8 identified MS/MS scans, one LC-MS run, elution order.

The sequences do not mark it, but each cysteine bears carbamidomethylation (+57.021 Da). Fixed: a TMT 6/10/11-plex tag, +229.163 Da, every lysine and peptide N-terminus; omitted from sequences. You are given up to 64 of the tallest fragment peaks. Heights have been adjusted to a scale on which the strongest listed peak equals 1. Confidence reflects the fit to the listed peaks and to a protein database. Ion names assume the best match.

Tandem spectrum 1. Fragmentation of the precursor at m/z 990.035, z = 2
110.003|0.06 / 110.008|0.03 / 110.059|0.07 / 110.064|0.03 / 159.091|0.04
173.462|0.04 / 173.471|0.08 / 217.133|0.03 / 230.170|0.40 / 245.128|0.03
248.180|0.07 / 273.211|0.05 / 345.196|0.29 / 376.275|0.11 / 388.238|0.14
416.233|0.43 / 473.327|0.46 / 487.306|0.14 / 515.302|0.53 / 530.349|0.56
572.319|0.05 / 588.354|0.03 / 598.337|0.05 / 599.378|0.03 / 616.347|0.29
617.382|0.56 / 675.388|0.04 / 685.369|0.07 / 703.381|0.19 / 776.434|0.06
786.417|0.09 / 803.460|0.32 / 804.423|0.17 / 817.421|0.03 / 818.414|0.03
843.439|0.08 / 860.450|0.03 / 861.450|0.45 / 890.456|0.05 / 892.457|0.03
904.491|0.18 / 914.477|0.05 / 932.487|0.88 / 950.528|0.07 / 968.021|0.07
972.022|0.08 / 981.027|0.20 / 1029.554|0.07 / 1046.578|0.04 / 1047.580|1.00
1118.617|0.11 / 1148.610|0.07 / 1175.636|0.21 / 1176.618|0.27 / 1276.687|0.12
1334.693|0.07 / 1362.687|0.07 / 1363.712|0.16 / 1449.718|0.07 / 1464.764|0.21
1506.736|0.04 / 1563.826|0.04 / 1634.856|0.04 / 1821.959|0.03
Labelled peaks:
159.091 → Imm-W
217.133 → internal PF-CO
230.170 → whole tag
245.128 → internal PF
345.196 → b1+
376.275 → y1+
388.238 → a2+
416.233 → b2+
473.327 → y2+
487.306 → a3+
515.302 → b3+
530.349 → y3+
588.354 → a4+
598.337 → b4-H2O+
616.347 → b4+
617.382 → y4+
675.388 → a5+
685.369 → b5-H2O+
703.381 → b5+
776.434 → a6+
786.417 → b6-H2O+
803.460 → y5+
804.423 → b6+
843.439 → b7-H2O+
861.450 → b7+
904.491 → a8+
914.477 → b8-H2O+
932.487 → b8+
950.528 → y6+
981.027 → precursor-H2O++
1047.580 → y7+
1118.617 → y8+
1148.610 → a10+
1175.636 → y9+
1176.618 → b10+
1276.687 → y10+
1334.693 → a11+
1362.687 → b11+
1363.712 → y11+
1449.718 → b12+
1464.764 → y12+
1506.736 → b13+
1563.826 → y13+
1634.856 → y14+
Candidate: DAVTSTGAPFWSGPK (high)
Chemical formula: C85[13C]8H141N19[15N]2O26; Calculated mass: 1978.0566 Da; Bond coverage: 14 of 14; Protein match: peptidylprolyl isomerase (CTHT_0030680, G0S447); Location: 853-867

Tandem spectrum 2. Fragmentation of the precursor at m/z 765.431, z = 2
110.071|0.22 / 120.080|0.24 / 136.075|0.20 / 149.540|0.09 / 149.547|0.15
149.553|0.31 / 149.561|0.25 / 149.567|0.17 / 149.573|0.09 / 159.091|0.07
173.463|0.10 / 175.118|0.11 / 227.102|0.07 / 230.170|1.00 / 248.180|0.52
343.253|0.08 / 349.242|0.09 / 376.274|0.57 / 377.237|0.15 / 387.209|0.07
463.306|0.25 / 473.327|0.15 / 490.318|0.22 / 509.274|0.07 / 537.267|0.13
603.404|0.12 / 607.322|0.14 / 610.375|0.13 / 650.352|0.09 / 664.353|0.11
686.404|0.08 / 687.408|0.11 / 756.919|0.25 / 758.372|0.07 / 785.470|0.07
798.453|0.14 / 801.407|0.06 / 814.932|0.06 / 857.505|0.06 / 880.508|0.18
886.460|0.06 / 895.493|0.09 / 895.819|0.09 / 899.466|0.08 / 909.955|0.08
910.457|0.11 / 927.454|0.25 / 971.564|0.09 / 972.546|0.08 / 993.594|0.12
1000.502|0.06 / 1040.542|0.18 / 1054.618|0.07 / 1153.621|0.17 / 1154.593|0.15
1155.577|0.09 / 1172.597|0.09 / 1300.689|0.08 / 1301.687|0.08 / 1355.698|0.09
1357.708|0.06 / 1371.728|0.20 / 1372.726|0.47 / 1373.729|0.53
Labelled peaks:
120.080 → Imm-F
136.075 → Imm-Y
230.170 → whole tag
349.242 → a1+
376.274 → y1+
377.237 → b1+
490.318 → y2+
509.274 → a2+
537.267 → b2+
603.404 → y3+
650.352 → b3+
756.919 → precursor-NH3++
880.508 → y5+
899.466 → a5+
927.454 → b5+
993.594 → y6+
1040.542 → b6+
1153.621 → y7+
1154.593 → b7+
Candidate: FCLNYINK (high)
Chemical formula: C65[13C]8H114N14[15N]2O17S; Calculated mass: 1528.8478 Da; Bond coverage: 6 of 7; Protein match: Uncharacterized protein (CTHT_0057800, G0SCM9); Location: 133-140

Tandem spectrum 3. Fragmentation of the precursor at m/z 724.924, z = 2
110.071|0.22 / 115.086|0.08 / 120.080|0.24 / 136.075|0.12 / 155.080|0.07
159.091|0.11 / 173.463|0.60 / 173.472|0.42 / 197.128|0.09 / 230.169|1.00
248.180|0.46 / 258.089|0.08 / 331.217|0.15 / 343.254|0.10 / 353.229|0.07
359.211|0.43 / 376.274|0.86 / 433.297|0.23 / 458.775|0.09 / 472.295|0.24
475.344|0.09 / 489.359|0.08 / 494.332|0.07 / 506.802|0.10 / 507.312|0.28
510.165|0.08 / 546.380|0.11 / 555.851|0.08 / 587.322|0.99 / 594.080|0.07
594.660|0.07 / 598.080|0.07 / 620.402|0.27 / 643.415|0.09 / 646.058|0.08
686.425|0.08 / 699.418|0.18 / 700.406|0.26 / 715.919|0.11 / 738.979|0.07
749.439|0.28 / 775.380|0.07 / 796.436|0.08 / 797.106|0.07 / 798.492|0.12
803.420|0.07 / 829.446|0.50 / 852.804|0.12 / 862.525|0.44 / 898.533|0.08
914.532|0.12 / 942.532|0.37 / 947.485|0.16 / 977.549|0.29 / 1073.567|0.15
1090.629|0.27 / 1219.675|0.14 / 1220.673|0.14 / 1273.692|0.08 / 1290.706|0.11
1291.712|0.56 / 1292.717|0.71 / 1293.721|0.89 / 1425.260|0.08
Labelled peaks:
230.169 → whole tag
331.217 → a1+
359.211 → b1+
376.274 → y1+
472.295 → b2+
507.312 → y2+
587.322 → b3+
620.402 → y3+
700.406 → b4+
715.919 → precursor-H2O++
749.439 → y4+
829.446 → b5+
862.525 → y5+
914.532 → a6+
942.532 → b6+
977.549 → y6+
1073.567 → b7+
1090.629 → y7+
Candidate: ELDIELMK (high)
Chemical formula: C59[13C]8H115N11[15N]2O19S; Calculated mass: 1447.8362 Da; Bond coverage: 7 of 7; Protein match: Septin-type G domain-containing protein (CTHT_0011000, G0S0R8); Location: 148-155

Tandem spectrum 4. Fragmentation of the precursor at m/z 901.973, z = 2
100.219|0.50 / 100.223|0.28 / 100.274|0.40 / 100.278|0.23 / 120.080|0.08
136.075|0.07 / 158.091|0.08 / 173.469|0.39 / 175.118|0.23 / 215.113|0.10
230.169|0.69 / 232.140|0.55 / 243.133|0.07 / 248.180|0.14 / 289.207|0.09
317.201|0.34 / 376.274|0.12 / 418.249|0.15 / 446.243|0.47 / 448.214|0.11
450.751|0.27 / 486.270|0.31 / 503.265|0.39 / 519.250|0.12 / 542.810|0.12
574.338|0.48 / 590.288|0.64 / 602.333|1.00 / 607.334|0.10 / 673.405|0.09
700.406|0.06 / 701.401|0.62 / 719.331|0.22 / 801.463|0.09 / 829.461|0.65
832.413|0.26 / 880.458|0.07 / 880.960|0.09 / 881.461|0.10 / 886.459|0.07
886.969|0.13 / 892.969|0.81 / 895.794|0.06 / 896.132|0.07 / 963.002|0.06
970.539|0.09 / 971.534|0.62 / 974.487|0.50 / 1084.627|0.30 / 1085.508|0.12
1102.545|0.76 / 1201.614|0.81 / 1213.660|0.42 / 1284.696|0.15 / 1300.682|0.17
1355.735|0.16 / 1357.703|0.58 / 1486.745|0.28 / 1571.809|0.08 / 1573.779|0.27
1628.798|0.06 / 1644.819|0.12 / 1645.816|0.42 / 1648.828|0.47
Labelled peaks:
158.091 → y1-NH3+
175.118 → y1+
215.113 → y2-NH3+
230.169 → whole tag
232.140 → y2+
243.133 → internal LE
289.207 → a1+
317.201 → b1+
418.249 → a2+
446.243 → b2+
448.214 → y4+
503.265 → b3+
519.250 → y5+
574.338 → a4+
590.288 → y6+
602.333 → b4+
673.405 → a5+
701.401 → b5+
719.331 → y7+
801.463 → a6+
829.461 → b6+
832.413 → y8+
892.969 → precursor-H2O++
971.534 → b8+
974.487 → y10+
1084.627 → b9+
1102.545 → y11+
1201.614 → y12+
1213.660 → b10+
1284.696 → b11+
1300.682 → y13+
1355.735 → b12+
1357.703 → y14+
1486.745 → y15+
1571.809 → b14+
Candidate: SEGVVQAALEAASEGR (high)
Chemical formula: C72[13C]4H128N21[15N]O28; Calculated mass: 1801.9373 Da; Bond coverage: 13 of 15; Protein match: Mating factor A secretion protein STE6-like protein (CTHT_0025690, G0S617); Location: 620-635

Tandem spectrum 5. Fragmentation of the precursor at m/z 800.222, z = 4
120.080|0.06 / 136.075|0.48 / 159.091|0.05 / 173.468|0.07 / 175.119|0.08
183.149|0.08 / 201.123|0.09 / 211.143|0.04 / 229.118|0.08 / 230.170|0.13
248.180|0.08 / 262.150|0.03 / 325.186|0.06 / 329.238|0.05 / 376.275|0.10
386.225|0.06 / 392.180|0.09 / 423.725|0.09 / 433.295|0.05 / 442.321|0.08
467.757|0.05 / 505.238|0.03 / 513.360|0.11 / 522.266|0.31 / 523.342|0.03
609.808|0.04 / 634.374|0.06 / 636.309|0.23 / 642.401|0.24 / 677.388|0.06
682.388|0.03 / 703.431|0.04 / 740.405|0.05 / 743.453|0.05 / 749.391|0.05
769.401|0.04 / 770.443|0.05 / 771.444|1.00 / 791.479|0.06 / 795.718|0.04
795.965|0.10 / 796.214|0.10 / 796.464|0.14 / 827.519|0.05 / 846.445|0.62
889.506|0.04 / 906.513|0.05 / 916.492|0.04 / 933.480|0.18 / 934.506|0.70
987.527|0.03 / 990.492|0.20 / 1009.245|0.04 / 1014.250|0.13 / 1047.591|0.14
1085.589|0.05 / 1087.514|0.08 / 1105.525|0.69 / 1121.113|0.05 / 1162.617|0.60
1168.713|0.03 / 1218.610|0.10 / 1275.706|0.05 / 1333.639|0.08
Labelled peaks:
136.075 → Imm-Y
230.170 → whole tag
376.275 → y1+
433.295 → y2+
634.374 → y13+++
677.388 → y14+++
703.431 → y5+
791.479 → y11++
795.718 → precursor-H2O++++
795.965 → precursor-NH3++++
796.214 → precursor-NH3++++ 13C
796.464 → precursor-NH3++++ 13C2
827.519 → b6+
889.506 → b20+++
1121.113 → y16-NH3++
1168.713 → b9+
Candidate: NSLVLALLDEYRPNKPNVGNVGK (fairly high)
Chemical formula: C135[13C]12H244N35[15N]3O40; Calculated mass: 3196.8541 Da; Bond coverage: 8 of 22; Protein match: Acetyl-CoA carboxylase-like protein (CTHT_0021690, G0S3L5); Location: 979-1001

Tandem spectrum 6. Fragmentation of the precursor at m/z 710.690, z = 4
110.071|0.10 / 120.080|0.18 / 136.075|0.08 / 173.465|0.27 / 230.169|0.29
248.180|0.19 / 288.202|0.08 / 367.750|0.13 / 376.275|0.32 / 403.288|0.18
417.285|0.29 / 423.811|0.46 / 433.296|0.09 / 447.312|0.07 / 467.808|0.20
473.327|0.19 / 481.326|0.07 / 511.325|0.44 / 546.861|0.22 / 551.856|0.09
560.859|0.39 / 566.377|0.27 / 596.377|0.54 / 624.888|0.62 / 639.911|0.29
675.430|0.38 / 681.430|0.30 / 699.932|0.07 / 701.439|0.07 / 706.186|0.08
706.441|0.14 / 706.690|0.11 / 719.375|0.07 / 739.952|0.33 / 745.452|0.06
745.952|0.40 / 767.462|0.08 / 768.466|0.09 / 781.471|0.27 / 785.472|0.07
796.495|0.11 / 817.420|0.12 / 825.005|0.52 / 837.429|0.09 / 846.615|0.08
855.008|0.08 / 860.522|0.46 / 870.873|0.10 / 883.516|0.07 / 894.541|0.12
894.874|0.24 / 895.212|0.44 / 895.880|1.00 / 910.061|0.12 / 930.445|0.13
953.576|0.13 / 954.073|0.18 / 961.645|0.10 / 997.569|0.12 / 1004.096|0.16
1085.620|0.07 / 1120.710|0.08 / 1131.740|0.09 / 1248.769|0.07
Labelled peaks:
120.080 → Imm-F
230.169 → whole tag
367.750 → b2++
376.275 → y1+
417.285 → b3++
423.811 → y3++
467.808 → b4++
481.326 → y4++
511.325 → b5++
551.856 → b6-H2O++
560.859 → b6++
566.377 → y6++
596.377 → b7++
624.888 → b8++
639.911 → y7++
675.430 → y8++
681.430 → b9++
706.186 → precursor-H2O++++
706.441 → precursor-NH3++++
706.690 → precursor-NH3++++ 13C
739.952 → y9++
745.952 → b10++
781.471 → b11++
796.495 → y10++
825.005 → y11++
846.615 → y3+
855.008 → b12++
860.522 → y12++
883.516 → b13++
910.061 → y13++
953.576 → y14++
954.073 → y14++ 13C
961.645 → y4+
997.569 → b15++
1004.096 → y15++
1120.710 → b6+
1131.740 → y6+
1248.769 → b8+
Candidate: KFVTSVAGLEAFGLDLKK (high)
Chemical formula: C122[13C]16H227N25[15N]4O33; Calculated mass: 2838.7394 Da; Bond coverage: 15 of 17; Protein match: Translation machinery-associated protein 22 (CTHT_0003250, G0RZK2); Location: 104-121

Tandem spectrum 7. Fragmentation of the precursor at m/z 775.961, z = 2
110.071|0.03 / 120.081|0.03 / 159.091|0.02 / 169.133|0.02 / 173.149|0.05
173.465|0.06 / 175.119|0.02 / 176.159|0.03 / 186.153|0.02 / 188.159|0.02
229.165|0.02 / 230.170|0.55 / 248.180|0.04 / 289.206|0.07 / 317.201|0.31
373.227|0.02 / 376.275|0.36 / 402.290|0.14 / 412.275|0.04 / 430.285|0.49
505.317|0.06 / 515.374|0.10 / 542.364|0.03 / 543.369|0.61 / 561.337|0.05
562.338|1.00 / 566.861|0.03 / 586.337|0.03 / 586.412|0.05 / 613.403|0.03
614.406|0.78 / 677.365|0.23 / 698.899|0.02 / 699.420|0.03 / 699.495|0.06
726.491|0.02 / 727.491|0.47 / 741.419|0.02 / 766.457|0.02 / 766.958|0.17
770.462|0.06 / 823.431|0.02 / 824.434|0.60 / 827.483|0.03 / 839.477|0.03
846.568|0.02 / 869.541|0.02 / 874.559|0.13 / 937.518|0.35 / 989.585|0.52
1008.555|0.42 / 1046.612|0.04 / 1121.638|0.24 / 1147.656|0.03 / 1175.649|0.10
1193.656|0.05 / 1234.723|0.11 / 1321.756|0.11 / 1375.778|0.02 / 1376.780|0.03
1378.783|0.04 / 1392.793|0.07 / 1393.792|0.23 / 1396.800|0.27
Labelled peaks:
120.081 → Imm-F
230.170 → whole tag
289.206 → a1+
317.201 → b1+
376.275 → y1+
402.290 → a2+
412.275 → b2-H2O+
430.285 → b2+
505.317 → y2+
515.374 → a3+
543.369 → b3+
562.338 → y3+
586.412 → a4+
614.406 → b4+
677.365 → y4+
699.495 → a5+
727.491 → b5+
766.958 → precursor-H2O++
824.434 → y5+
846.568 → a6+
874.559 → b6+
937.518 → y6+
989.585 → b7+
1008.555 → y7+
1046.612 → b8+
1121.638 → y8+
1147.656 → a9+
1175.649 → b9+
1234.723 → y9+
Candidate: SLLAIFDGEK (high)
Chemical formula: C66[13C]8H121N13[15N]2O20; Calculated mass: 1549.9121 Da; Bond coverage: 9 of 9; Protein match: Adenylate kinase (ADK1, G0RY15); Location: 251-260

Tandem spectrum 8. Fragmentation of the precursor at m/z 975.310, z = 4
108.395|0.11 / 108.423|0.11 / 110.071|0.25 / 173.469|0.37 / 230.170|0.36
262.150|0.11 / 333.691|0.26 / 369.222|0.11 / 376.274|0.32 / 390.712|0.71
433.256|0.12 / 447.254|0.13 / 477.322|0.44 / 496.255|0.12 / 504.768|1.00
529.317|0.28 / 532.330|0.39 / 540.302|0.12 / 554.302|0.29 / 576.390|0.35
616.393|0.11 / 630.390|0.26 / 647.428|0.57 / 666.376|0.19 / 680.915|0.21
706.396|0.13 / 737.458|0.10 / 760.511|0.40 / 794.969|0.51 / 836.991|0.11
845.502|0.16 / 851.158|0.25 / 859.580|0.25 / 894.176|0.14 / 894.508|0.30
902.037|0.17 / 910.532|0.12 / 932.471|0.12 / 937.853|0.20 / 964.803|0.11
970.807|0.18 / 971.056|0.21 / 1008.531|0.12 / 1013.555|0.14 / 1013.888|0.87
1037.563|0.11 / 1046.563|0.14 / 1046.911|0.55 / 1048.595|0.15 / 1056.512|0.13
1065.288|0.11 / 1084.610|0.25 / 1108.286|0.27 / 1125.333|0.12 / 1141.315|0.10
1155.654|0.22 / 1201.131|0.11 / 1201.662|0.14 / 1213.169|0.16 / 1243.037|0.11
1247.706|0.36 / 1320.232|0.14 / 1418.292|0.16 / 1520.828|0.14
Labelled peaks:
230.170 → whole tag
376.274 → y1+
477.322 → y2+
532.330 → b5++
576.390 → y3+
630.390 → b7++
647.428 → y4+
680.915 → b8++
706.396 → b4+
737.458 → b9++
760.511 → y5+
794.969 → b10++
845.502 → b11++
851.158 → b16+++
859.580 → y6+
894.176 → b17+++
894.508 → b17+++ 13C
902.037 → b12++
910.532 → y12++
937.853 → b18+++
970.807 → precursor-H2O++++
971.056 → precursor-NH3++++
1013.888 → b20+++
1046.911 → b21+++
1048.595 → y14++
1084.610 → b22+++
1108.286 → b23+++
1141.315 → b24+++
1155.654 → y16++
1213.169 → y17++
1320.232 → y19++
1418.292 → y21++
Candidate: SLFEKPVTIDTIFEKDEMIDVIAVTK (high)
Chemical formula: C168[13C]16H301N33[15N]4O51S; Calculated mass: 3897.2236 Da; Bond coverage: 18 of 25; Protein match: Large ribosomal subunit protein uL3 (CTHT_0004490, G0RXW1); Location: 198-223

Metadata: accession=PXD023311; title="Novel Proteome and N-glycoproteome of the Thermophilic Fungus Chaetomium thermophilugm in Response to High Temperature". Sample source (organism): Thermochaetoides thermophila. Recorded for this sample: strain: CGMCC 3.17990; material: mycelium; medium: CCM medium; time: 3 days growth; temperature: 30, 50 and 55 °C mixed in one TMT set; fraction: 12. Digestion enzyme: trypsin. Mass spectrometer: Q Exactive Plus. Fragmentation method: HCD.